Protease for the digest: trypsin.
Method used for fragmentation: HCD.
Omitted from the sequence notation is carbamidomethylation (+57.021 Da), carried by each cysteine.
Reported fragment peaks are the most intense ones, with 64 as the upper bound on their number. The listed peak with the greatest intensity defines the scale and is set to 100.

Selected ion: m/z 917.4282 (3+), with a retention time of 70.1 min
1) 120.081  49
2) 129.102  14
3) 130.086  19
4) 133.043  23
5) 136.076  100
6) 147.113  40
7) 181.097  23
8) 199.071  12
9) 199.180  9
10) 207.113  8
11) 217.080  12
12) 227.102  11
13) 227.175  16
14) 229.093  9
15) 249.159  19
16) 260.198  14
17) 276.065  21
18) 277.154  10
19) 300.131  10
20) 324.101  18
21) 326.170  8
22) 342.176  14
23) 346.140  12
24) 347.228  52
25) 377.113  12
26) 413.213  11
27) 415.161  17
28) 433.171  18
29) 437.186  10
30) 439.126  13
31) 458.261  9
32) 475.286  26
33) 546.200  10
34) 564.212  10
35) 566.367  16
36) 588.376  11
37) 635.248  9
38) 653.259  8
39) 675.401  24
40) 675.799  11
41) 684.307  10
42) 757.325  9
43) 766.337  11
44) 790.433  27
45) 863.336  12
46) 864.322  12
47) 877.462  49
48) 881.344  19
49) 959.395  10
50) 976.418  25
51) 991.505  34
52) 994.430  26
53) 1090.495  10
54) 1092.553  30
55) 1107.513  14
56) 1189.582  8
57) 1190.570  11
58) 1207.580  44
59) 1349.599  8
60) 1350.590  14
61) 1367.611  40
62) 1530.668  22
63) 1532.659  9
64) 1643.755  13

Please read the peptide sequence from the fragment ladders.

The precursor, m/z 917.4282 with charge state 3+, has neutral mass 2749.263 Da.

y ladder, starting at 19.018 for water plus a proton, read from the C-terminus:
y1 147.113: +128.095 = K
y2 260.198: +113.085 = L/I
y3 347.228: +87.030 = S
y4 475.286: +128.058 = Q
y5 588.376: +113.090 = L/I
y6 675.401: +87.025 = S
y7 790.433: +115.032 = D
y8 877.462: +87.029 = S
y9 991.505: +114.043 = N
y10 1092.553: +101.048 = T
y11 1207.580: +115.027 = D
y12 1367.611: +160.031 = C(+57.02)
y13 1530.668: +163.057 = Y
y14 1643.755: +113.087 = L/I
Taking the last y ion from MH+ leaves 1106.52 = an unread stretch

With a proton (1.007) as the starting point, the b ladder from the N-terminus reads:
b2 217.080: +216.073 = possibly D + T, or E + S (order not shown)
b(n) 653.259: +436.179 = an unread stretch
b(n) 881.344: +228.085 = possibly M + P, or N + N (order not shown)
b(n) 994.430: +113.086 = L/I
b(n) 1107.513: +113.083 = L/I

Sequence with mass gaps: [216.073 Da][436.179 Da][228.085 Da]LLLYCDTNSDSLQSLK. Mass does not tell L from I, so L stands for either.

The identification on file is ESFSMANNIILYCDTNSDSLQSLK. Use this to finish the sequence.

216.073 = ES (calculated 216.075)
436.179 = FSMA (calculated 436.178)
228.085 = NN (calculated 228.086)
The peptide's calculated mass is 2749.257 Da.

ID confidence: 0.99
Assigned peaks:
120.081: imm. F
129.102: y1-H2O
130.086: y1-NH3
133.043: imm. C(cam)
136.076: imm. Y
147.113: y1
199.071: b2-H2O
199.180: internal II-CO
217.080: b2
227.175: internal II
229.093: internal NN
249.159: internal LY-CO
260.198: y2
276.065: internal CD
277.154: internal LY
300.131: internal ANN
324.101: internal YC
342.176: internal NNI
346.140: b3-H2O
347.228: y3
377.113: internal CDT
413.213: internal ANNI
433.171: b4-H2O
437.186: internal LYC
439.126: internal YCD
458.261: y4-NH3
475.286: y4
564.212: b5-H2O
588.376: y5
635.248: b6-H2O
653.259: b6
675.401: y6
675.799: y12-NH3++
684.307: y12++
757.325: y13-NH3++
790.433: y7
863.336: b8-H2O
864.322: b8-NH3
877.462: y8
881.344: b8
976.418: b9-H2O
991.505: y9
994.430: b9
1090.495: b10-NH3
1092.553: y10
1107.513: b10
1207.580: y11
1349.599: y12-H2O
1350.590: y12-NH3
1367.611: y12
1530.668: y13
1643.755: y14